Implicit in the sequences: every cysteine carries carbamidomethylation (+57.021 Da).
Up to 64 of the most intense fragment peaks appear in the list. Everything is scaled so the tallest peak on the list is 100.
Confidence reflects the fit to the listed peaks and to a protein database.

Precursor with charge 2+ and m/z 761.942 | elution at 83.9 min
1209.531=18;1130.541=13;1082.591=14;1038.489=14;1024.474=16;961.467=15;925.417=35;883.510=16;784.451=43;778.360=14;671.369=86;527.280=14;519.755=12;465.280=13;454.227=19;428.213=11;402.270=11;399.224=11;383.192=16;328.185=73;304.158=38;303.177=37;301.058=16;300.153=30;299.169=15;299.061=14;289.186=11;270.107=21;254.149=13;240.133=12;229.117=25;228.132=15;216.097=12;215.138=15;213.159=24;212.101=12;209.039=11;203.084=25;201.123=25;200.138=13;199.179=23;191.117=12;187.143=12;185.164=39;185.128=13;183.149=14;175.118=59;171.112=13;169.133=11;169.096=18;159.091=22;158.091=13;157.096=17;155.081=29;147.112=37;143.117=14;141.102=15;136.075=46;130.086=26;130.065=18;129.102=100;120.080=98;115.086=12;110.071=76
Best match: IVDLAQVLPGDLAAK
Chance of being right: 0.99
Chemical formula: C69H119N17O21 | Theoretical neutral mass: 1521.8766 Da | Intensity explained: 39% | Cleavages seen: 7 of 14 | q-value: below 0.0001 | Organism: Nitrospira moscoviensis | Precursor neutral mass: 1521.869 Da | Order taken from the database: I1-V2, L4-V7, P9-D11
Fragment ions: [(147.11, "y1"), (289.19, "y3"), (402.27, "y4"), (671.37, "y7"), (784.45, "y8"), (213.16, "b2"), (328.19, "b3"), (129.10, "y1-H2O"), (130.09, "y1-NH3"), (200.14, "y2-H2O"), (201.12, "y2-NH3"), (185.16, "a2"), (270.11, "internal PGD"), (299.17, "internal AQV"), (300.15, "internal DLA"), (383.19, "internal LPGD"), (399.22, "internal VDLA"), (428.21, "internal DLAQ"), (454.23, "internal PGDLA")]

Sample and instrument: organism=Nitrospira moscoviensis. Recorded for this sample: run type: fraction series; strain: M-1; genome: NZ_CP011801.1; material: cells; medium: NOB mineral salts medium with nitrite; setting: membrane bioreactor, steady state; extract: soluble protein fraction, high pH reversed-phase fractionated; fraction: high pH fraction 6. The digesting enzyme was trypsin. MS used: Q Exactive.